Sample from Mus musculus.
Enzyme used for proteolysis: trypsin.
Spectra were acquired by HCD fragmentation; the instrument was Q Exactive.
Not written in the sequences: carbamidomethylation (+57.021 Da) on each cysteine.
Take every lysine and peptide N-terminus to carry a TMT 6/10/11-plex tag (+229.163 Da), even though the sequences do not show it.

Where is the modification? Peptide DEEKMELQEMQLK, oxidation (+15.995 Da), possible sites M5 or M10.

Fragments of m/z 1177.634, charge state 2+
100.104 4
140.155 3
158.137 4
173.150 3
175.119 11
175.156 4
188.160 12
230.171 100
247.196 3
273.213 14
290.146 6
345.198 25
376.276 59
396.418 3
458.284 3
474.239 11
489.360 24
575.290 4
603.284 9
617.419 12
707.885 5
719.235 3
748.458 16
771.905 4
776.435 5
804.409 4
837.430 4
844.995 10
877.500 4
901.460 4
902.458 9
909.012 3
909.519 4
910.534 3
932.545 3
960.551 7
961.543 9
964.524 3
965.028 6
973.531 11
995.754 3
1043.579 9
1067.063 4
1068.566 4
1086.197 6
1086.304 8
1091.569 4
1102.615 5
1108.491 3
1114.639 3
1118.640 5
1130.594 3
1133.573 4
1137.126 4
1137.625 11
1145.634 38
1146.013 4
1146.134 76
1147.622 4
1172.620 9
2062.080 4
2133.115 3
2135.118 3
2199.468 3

Ion evidence (y4+ at 748.458, y5+ at 877.500 and y7+ at 1118.640) fits M5, not M10. The peptide is DEEKM[+15.9949]ELQEMQLK; the site is M5.

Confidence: 99%
Labelled peaks: 230.171 (whole tag) | 345.198 (b1+) | 376.276 (y1+) | 474.239 (b2+) | 489.360 (y2+) | 575.290 (a3+) | 603.284 (b3+) | 617.419 (y3+) | 748.458 (y4+) | 877.500 (y5+) | 1043.579 (b5-CH4SO+) | 1118.640 (y7+) | 1145.634 (p-CH4SO++) | 1146.134 (p-CH4SO++ iso1) | 1172.620 (b6-CH4SO+)